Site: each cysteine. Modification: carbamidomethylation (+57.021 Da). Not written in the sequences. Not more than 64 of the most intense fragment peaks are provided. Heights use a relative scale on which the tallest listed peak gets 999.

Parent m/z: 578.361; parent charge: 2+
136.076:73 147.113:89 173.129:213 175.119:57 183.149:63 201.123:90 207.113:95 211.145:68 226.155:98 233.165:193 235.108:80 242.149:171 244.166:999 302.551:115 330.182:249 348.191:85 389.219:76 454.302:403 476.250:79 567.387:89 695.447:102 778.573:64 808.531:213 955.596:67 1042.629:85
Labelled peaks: 147.113 [y(1)], 173.129 [a(2)], 183.149 [internal IP-CO], 201.123 [b(2)], 207.113 [internal SF-CO], 211.145 [internal IP], 226.155 [y(2)-H2O], 235.108 [internal SF], 242.149 [internal LQ], 244.166 [y(2)], 330.182 [b(3)-H2O], 348.191 [b(3)], 389.219 [internal FLQ], 454.302 [y(4)], 476.250 [internal SFLQ], 567.387 [y(5)], 695.447 [y(6)], 808.531 [y(7)], 955.596 [y(8)], 1042.629 [y(9)]
Peptide call: ISFLQIPIPK, confident, 99%
Chemical formula: C57H94N12O13; Calculated mass: 1154.7063 Da; Bonds covered: 8 of 9; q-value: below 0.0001; Protein's organism: Cajanus cajan; Residues whose order the peaks leave open: P7-I8

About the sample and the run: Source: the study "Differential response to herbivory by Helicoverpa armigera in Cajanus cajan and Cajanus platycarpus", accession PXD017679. Taxon: Cajanus cajan. Recorded for this sample: material: leaf. The protein sample was treated with trypsin for digestion. Measurements were performed with Q Exactive HF as the instrument.